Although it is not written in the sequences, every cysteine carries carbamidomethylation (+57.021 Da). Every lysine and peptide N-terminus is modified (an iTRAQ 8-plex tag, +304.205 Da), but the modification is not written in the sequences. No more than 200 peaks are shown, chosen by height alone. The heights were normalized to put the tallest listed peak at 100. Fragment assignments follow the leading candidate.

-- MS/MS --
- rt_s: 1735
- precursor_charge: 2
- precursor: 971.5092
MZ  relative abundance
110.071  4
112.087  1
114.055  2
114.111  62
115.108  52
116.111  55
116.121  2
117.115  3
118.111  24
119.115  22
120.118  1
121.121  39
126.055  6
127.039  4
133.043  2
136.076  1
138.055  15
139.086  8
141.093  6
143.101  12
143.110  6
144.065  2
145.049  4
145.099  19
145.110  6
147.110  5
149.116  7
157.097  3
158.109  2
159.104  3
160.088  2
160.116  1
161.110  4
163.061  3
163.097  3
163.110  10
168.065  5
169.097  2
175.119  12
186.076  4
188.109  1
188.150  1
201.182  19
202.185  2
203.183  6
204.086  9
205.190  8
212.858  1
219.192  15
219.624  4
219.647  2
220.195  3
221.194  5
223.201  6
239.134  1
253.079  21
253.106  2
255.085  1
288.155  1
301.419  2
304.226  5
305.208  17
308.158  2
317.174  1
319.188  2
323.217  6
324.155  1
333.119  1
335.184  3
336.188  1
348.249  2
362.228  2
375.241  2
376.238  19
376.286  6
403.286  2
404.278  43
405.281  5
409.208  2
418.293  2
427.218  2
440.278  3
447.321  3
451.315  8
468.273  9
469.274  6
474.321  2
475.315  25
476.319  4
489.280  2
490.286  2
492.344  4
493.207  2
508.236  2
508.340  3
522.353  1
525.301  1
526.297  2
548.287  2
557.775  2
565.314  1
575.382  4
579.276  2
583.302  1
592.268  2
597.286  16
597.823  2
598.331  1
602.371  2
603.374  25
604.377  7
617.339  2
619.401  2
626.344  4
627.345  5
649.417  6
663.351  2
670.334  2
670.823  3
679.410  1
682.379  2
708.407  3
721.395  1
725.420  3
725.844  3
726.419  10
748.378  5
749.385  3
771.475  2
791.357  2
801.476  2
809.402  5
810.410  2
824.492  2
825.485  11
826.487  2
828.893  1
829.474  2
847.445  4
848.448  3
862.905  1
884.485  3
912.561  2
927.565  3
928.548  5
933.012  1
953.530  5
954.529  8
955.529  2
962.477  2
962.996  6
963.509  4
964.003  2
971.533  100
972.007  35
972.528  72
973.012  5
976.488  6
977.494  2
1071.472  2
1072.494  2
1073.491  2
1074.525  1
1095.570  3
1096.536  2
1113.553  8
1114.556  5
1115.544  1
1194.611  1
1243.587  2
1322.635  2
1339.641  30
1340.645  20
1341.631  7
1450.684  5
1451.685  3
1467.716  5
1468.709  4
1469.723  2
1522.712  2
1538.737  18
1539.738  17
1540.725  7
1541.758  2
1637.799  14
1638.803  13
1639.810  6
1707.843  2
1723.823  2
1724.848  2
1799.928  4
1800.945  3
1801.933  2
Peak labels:
  114.111 tag reporter
  116.111 tag reporter
  115.108 tag reporter
  404.278 b1
  121.121 tag reporter
  1339.641 y11
  603.374 b3
  475.315 b2
  118.111 tag reporter
  119.115 tag reporter
  1340.645 y11+i
  1538.737 y13
  1539.738 y13+i
  1637.799 b12-NH3
  1638.803 b12-NH3+i
  175.119 y1
  1113.553 y9
  604.377 b3+i
  376.286 a1
  962.996 precursor-NH3^2
  976.488 y8
  1639.810 b12-NH3+2i
  1450.684 y12-NH3
  1467.716 y12
  748.378 y6
  405.281 b1+i
  1114.556 y9+i
  575.382 a3
  110.071 imm. H
  847.445 y7
  1468.709 y12+i
  476.319 b2+i
  447.321 a2
  117.115 tag reporter
  1095.570 b7
  725.844 y12-NH3^2
  749.385 y6+i
  848.448 y7+i
  1451.685 y12-NH3+i
  617.339 y5
  597.823 b8^2
  493.207 internal-PEHE
  548.287 b7^2
  592.268 internal-PEHEV
  829.474 b5
  489.280 y4
  977.494 y8+i
  663.351 b9^2
  801.476 a5
  116.121 tag reporter
  670.334 y11^2
  1469.723 y12+2i
  598.331 b8^2+i
  112.087 imm. R-NH3
  120.118 tag reporter
Call: VAQPEHEVMQSNLR
Probability correct: 99%
Not ruled out: none
Modifications: only the fixed ones
Monoisotopic mass: 1941.0045 Da
Bonds covered: 10 of 13
Protein: Prolyl 3-hydroxylase 1 (C7M84_009034, A0A423T7Z1)
Position in protein: 162-175
Measured neutral mass: 1941.004 Da

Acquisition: Organism: Penaeus vannamei. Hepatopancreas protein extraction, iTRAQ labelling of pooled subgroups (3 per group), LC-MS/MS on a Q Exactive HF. Experimental condition: material: hepatopancreas; treatment: white spot syndrome virus infection; time: 12 h post infection. Protein cleavage by trypsin. Instrument = Q Exactive HF.